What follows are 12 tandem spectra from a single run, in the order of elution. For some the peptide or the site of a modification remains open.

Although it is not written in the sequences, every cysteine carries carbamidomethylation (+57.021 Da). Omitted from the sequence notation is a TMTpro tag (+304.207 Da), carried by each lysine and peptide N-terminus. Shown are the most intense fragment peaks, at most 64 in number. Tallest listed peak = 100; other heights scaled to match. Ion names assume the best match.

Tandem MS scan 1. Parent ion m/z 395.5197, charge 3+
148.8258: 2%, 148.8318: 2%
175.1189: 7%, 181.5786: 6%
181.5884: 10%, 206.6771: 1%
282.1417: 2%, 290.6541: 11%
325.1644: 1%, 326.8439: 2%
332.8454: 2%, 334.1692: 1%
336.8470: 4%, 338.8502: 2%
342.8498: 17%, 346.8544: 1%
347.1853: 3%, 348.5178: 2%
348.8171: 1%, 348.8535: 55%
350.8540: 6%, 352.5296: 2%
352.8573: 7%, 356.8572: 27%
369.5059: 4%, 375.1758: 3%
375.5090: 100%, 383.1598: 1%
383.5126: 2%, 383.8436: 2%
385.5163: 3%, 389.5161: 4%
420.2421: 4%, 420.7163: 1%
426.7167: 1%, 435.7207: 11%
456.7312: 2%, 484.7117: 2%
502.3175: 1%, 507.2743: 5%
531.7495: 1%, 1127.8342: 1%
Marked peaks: none made
Ranking: no confident match

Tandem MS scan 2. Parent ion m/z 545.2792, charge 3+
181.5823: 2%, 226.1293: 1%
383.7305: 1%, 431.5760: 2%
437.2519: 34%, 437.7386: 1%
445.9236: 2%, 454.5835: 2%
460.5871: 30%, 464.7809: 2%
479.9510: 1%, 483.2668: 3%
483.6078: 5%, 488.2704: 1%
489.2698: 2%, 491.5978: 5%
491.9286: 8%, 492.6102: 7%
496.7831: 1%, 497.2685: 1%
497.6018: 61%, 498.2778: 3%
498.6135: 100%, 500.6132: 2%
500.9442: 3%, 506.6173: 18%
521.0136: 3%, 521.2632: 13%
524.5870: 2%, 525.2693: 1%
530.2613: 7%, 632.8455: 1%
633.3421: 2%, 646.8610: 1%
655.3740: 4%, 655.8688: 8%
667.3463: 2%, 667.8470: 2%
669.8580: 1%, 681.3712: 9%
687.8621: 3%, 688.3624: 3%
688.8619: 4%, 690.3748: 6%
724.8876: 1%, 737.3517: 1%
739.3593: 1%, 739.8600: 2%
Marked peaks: none made
Ranking: unknown

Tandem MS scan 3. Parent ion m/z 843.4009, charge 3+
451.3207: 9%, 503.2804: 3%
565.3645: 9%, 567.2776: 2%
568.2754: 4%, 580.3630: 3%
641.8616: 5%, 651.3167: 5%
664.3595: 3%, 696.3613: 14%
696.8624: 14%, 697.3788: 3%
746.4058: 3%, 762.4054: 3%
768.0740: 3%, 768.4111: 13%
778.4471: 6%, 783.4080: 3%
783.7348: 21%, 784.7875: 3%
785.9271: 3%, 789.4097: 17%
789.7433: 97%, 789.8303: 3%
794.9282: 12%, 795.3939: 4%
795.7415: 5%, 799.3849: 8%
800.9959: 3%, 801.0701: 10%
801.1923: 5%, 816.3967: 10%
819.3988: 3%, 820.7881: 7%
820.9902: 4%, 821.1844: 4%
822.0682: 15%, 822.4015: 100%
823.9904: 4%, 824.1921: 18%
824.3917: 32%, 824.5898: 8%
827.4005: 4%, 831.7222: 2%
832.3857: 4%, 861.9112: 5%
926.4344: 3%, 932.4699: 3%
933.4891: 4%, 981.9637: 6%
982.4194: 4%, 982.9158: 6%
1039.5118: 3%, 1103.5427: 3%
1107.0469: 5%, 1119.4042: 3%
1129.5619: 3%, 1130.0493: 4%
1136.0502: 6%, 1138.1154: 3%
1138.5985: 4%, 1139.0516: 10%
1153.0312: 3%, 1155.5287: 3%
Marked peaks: y(1) (451.3207); b(2)-CH4SO (503.2804); b(2) (567.2776); y(2) (580.3630); b(6)++ (696.3613); b(6)++ M+1 (696.8624); precursor-CH4SO+++ (822.0682); y(10)-H3PO4++ (932.4699); y(6)-H3PO4 (1039.5118)
Ranking: {"M(ox)DNKYDM(ox)NS(ph)EEK": "uncertain"}

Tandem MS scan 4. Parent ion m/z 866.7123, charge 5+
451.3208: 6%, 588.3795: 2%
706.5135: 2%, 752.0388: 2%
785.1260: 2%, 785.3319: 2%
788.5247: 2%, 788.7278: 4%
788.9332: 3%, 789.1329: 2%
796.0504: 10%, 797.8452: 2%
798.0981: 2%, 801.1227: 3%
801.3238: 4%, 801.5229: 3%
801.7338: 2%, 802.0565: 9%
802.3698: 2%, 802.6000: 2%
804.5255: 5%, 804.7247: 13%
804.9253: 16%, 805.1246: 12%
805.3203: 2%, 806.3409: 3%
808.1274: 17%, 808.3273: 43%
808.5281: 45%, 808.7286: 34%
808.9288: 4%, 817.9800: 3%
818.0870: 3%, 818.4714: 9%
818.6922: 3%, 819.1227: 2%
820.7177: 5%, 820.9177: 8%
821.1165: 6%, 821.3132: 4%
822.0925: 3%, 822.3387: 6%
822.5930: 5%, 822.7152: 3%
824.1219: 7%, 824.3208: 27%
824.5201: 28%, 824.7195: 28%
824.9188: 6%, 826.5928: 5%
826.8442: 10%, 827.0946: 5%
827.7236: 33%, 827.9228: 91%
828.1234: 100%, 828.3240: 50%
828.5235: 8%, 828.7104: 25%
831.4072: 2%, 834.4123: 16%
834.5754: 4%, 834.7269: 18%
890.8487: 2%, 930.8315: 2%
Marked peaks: none made
Ranking: none found

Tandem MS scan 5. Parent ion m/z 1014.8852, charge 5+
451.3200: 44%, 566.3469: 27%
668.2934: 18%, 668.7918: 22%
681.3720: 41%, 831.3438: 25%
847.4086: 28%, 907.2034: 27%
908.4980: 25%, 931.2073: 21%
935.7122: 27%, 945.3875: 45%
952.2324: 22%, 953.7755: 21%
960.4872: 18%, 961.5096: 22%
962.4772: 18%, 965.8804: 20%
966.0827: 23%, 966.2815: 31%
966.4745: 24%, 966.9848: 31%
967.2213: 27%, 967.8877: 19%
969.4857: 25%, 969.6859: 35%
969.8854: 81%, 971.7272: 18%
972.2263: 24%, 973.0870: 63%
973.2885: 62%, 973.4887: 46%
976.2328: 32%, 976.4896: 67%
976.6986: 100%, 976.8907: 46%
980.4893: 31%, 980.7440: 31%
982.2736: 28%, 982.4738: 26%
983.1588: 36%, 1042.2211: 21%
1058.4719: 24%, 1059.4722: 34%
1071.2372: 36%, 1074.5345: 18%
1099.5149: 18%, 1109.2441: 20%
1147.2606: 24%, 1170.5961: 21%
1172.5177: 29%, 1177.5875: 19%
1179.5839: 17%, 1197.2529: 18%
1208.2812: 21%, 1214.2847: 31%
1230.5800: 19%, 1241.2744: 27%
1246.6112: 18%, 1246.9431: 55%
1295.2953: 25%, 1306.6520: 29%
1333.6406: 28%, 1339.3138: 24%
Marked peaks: none made
Ranking: no confident match

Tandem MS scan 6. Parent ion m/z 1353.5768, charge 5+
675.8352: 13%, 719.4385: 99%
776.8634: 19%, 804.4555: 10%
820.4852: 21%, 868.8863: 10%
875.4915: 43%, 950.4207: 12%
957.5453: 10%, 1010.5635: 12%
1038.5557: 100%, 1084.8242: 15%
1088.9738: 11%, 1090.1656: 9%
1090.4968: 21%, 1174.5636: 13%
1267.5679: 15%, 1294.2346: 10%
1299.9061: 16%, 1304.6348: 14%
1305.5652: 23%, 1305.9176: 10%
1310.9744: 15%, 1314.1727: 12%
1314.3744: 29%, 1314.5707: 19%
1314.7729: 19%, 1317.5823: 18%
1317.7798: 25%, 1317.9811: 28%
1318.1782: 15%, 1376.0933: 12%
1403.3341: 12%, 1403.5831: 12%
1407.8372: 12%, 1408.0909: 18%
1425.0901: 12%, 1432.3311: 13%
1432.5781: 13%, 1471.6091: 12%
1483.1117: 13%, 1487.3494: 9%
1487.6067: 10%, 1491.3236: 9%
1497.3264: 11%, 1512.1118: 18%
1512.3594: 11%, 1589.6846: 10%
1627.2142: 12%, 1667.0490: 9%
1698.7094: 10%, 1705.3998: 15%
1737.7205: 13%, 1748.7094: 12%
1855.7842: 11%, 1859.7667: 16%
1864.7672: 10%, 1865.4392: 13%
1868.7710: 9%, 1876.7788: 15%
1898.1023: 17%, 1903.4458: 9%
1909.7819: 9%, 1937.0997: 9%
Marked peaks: none made
Ranking: not identified

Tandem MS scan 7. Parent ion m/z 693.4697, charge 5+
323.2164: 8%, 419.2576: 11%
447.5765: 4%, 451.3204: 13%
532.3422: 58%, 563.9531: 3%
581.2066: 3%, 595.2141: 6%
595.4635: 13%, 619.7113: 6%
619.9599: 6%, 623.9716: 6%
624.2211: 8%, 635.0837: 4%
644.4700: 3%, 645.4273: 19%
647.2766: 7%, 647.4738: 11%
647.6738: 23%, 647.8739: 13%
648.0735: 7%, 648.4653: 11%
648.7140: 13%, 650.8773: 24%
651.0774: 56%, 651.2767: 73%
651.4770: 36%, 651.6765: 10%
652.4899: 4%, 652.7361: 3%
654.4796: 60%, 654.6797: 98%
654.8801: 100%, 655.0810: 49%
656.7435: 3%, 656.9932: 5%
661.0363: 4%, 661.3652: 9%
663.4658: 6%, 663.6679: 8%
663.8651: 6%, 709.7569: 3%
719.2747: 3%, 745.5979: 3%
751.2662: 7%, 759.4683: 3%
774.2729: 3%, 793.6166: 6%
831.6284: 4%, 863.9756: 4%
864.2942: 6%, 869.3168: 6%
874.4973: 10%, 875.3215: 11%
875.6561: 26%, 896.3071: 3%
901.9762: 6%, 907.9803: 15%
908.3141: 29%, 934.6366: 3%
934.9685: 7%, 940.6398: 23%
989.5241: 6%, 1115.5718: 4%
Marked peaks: none made
Ranking: unknown

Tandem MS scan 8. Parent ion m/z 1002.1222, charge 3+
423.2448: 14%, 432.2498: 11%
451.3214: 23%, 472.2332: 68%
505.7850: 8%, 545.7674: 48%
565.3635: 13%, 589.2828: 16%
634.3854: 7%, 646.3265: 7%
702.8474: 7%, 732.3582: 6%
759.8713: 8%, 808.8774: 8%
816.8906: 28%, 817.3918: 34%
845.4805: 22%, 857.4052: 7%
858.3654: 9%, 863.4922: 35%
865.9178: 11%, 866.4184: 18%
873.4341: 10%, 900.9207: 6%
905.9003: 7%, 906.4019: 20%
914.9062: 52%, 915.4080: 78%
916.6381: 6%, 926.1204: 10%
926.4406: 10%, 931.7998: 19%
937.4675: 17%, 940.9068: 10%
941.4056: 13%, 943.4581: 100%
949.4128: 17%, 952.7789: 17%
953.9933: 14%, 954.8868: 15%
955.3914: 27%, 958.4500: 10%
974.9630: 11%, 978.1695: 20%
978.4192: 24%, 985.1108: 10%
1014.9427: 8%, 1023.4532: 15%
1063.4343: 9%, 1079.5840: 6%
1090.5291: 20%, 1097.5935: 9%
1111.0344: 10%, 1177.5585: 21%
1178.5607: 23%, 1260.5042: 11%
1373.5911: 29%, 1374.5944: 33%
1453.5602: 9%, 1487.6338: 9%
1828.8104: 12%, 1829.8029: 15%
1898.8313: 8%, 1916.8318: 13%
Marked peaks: none made
Ranking: unidentified

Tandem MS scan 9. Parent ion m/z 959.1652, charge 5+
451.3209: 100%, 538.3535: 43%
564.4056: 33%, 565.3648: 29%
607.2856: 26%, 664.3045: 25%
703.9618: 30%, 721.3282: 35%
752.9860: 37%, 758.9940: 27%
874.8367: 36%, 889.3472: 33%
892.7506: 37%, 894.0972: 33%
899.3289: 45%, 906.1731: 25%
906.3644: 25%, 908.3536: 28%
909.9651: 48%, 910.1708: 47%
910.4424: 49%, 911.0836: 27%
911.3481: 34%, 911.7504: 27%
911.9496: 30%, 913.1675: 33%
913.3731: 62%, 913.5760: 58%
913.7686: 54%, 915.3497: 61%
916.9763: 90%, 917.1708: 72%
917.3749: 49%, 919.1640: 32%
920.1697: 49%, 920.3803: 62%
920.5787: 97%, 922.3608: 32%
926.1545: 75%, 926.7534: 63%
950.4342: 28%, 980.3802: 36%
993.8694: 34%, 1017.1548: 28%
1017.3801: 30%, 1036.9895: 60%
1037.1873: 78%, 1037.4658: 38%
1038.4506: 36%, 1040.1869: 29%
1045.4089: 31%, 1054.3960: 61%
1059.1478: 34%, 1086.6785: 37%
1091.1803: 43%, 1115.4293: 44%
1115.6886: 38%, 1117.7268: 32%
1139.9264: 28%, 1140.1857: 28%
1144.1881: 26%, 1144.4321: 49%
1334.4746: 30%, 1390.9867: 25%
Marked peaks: none made
Ranking: no reliable match

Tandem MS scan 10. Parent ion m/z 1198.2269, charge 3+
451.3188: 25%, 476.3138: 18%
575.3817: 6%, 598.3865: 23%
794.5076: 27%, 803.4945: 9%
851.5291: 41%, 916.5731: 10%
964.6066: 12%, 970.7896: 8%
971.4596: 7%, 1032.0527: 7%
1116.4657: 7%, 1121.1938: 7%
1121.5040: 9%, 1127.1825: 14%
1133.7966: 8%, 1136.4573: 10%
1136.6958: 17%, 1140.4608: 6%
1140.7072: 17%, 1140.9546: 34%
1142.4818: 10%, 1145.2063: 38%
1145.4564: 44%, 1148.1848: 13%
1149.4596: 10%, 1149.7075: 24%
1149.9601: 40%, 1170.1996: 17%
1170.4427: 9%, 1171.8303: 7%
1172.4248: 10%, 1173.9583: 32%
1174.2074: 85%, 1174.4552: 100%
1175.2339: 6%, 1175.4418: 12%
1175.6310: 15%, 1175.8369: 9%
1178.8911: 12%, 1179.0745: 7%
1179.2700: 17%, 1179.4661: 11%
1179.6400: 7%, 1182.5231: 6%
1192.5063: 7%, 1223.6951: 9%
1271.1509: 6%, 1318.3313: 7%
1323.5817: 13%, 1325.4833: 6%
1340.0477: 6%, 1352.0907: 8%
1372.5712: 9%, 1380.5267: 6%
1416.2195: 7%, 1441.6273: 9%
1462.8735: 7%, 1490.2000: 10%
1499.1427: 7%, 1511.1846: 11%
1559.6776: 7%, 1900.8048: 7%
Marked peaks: none made
Ranking: unknown

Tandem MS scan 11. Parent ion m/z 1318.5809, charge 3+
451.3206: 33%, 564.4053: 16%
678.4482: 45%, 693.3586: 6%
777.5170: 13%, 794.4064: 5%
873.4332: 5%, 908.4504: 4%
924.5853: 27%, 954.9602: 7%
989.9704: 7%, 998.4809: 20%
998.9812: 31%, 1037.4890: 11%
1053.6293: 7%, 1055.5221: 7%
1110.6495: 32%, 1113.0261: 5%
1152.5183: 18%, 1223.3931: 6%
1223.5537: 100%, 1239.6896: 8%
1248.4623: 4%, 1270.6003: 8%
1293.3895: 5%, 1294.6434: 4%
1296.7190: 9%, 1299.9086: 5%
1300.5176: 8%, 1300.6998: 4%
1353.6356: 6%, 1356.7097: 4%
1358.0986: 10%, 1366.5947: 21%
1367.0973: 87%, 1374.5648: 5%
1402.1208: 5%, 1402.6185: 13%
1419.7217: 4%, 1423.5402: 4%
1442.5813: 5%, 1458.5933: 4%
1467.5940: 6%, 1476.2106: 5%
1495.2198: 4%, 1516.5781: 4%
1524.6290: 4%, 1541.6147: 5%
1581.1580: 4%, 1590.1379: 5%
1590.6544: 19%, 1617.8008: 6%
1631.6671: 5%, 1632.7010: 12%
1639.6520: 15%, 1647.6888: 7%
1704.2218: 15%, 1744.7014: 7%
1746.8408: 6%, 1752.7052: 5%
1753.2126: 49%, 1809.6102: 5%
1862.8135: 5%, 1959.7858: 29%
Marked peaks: none made
Ranking: no confident match

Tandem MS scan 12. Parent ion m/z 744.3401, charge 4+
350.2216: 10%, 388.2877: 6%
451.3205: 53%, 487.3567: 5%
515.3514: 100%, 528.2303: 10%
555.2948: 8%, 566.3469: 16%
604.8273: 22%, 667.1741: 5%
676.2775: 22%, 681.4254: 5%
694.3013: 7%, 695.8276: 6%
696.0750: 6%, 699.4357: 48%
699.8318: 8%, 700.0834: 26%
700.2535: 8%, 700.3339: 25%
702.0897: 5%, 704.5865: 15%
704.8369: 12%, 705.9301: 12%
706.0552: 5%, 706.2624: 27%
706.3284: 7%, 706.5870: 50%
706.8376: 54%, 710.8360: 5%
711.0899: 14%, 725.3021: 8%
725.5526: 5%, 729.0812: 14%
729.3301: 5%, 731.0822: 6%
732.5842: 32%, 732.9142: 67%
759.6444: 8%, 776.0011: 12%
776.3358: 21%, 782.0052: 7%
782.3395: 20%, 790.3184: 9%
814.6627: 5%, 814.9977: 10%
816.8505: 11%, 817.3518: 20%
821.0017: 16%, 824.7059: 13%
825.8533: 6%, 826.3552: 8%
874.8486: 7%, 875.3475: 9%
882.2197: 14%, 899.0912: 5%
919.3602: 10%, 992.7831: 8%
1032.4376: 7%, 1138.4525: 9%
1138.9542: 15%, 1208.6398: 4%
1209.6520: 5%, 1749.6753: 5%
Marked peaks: none made
Ranking: none found

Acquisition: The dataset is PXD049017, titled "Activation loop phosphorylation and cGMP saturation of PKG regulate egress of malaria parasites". The specimen is from Plasmodium falciparum 3D7. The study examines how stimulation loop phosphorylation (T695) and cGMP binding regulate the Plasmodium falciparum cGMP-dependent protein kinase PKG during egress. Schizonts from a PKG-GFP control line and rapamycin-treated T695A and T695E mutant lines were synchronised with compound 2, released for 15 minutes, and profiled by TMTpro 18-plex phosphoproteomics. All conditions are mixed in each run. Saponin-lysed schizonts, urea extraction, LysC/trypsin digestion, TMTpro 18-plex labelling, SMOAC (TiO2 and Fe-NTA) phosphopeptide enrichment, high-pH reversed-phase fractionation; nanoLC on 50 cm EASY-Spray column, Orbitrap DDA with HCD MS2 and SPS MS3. The sample: strain: 3D7; material: schizonts; treatment: compound 2 for 2 h then washout for 15 min; extract: phosphopeptides (SMOAC TiO2 and Fe-NTA), high pH reversed-phase fraction; tmt mix: PKG-GFP control, pkg T695A and pkg T695E lines (rapamycin treated), 3 biological x 2 technical replicates; fraction: 4. The enzyme used for digestion was trypsin. For these measurements the instrument was Orbitrap Eclipse and fragmentation was done by CID.